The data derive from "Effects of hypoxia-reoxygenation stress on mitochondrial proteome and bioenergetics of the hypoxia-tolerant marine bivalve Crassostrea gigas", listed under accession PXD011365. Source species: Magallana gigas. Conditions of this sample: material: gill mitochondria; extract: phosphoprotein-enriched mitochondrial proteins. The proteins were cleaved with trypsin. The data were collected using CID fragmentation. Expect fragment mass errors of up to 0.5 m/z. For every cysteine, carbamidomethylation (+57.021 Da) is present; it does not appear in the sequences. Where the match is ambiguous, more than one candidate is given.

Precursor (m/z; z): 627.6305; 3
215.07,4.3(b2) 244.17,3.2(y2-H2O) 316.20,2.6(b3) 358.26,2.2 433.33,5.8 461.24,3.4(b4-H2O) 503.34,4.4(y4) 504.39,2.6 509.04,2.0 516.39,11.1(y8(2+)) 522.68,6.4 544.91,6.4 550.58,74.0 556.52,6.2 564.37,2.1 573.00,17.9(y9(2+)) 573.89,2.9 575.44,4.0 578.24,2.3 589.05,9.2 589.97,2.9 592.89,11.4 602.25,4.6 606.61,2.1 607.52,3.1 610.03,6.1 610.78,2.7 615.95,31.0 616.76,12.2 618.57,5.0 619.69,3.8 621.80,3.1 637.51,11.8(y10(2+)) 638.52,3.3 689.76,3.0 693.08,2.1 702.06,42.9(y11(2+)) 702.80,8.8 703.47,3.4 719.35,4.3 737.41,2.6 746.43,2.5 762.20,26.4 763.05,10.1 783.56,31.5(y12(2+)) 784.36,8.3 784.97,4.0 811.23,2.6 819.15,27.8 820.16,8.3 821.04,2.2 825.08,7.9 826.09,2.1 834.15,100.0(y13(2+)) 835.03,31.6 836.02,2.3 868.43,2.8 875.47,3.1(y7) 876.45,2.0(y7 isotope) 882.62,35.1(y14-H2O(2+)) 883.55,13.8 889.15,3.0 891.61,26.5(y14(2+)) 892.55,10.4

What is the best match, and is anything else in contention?
VDTYEELRENELQDK
Probability: 90%
Not ruled out: n/a

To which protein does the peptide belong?
Collagen alpha-6(VI) chain (CGI_10022004, K1Q9Z2), residues 488 to 502; the same sequence is also encoded elsewhere (other genes: 6).

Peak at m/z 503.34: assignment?
Identity of m/z 503.34: y4 - the last 4 residues (LQDK), charge 1+.

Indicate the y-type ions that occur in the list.
y4, y7, y8, y9, y10, y11, y12, y13 and y14.